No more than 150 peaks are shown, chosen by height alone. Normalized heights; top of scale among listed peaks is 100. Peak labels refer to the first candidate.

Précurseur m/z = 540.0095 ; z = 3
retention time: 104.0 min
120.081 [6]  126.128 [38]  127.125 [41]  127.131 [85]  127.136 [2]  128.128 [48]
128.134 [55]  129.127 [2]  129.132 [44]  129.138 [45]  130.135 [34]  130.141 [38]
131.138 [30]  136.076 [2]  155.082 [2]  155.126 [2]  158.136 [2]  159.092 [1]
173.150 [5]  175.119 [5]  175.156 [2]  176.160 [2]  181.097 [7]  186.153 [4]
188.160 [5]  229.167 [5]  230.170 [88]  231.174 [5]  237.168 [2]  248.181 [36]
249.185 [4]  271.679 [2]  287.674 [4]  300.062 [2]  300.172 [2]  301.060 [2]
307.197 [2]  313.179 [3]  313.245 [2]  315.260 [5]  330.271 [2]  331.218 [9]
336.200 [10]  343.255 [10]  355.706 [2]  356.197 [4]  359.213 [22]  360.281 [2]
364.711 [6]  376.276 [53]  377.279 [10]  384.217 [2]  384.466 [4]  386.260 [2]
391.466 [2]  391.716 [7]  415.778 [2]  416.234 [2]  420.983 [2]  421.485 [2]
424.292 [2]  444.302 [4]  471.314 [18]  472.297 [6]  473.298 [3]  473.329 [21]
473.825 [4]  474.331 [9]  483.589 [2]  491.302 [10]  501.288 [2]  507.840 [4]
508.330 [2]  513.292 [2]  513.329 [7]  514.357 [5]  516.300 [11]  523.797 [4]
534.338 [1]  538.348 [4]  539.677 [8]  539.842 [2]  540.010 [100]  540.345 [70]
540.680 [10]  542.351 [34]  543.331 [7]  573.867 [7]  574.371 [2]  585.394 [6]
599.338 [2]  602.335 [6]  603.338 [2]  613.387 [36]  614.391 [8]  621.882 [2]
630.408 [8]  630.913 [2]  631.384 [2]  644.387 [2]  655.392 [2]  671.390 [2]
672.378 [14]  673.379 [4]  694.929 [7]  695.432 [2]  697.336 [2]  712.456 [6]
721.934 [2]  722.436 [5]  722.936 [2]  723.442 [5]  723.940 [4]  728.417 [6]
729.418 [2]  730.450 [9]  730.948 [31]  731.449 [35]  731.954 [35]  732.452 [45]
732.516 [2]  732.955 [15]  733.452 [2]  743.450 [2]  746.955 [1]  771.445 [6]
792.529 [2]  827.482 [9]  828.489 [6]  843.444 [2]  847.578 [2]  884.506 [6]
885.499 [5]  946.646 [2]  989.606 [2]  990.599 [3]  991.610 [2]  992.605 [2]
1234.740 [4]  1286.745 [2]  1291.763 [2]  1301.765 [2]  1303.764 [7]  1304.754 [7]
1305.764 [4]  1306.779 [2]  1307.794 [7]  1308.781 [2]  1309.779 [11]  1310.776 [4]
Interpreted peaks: [(126.128, "tag reporter"), (127.125, "tag reporter"), (127.131, "tag reporter"), (127.136, "tag reporter"), (128.128, "tag reporter"), (128.134, "tag reporter"), (129.127, "tag reporter"), (129.132, "tag reporter"), (129.138, "tag reporter"), (130.135, "tag reporter"), (130.141, "tag reporter"), (131.138, "tag reporter"), (230.170, "intact tag"), (231.174, "intact tag 13C"), (331.218, "a1"), (359.213, "b1"), (376.276, "y1"), (377.279, "y1 13C"), (415.778, "y3-NH3++"), (424.292, "y3++"), (444.302, "a2"), (472.297, "b2"), (473.298, "b2 13C"), (534.338, "p-NH3+++"), (538.348, "y5++"), (540.010, "p+++"), (540.345, "p+++ 13C"), (540.680, "p+++ 13C2"), (543.331, "b3"), (573.867, "y6++"), (574.371, "y6++ 13C"), (621.882, "b7++"), (630.408, "y7++"), (630.913, "y7++ 13C"), (644.387, "a4"), (672.378, "b4"), (673.379, "b4 13C"), (743.450, "a5"), (771.445, "b5"), (847.578, "y3"), (946.646, "y4")]
Rank 1: (+229.16)-EIAEVNK(+229.16)K(+229.16)
Assignment confidence: secure
Alternative assignments: -
Mods: a TMT 6/10/11-plex tag on the N-terminus, a TMT 6/10/11-plex tag on K7 and a TMT 6/10/11-plex tag on K8; Elemental formula: C64[13C]12H131N14[15N]3O20; Theoretical neutral mass: 1617.0070 Da; Cleavages seen: 6 of 7; Source protein: Mediator of RNA polymerase II transcription subunit 30 (MED30, Q96HR3); Location: 141-148; Measured neutral mass: 1617.007 Da

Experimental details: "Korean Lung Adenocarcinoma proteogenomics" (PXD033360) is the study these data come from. The origin of the sample is Homo sapiens. Recorded for this sample: material: lung tissue; clinical group: never-smoker lung adenocarcinoma without EGFR or ALK alteration; extract: tryptic peptides, high-pH reversed-phase fraction, global proteome; fraction: 21. Protease: trypsin. The mass spectrometer used was Q Exactive, with HCD as the fragmentation method.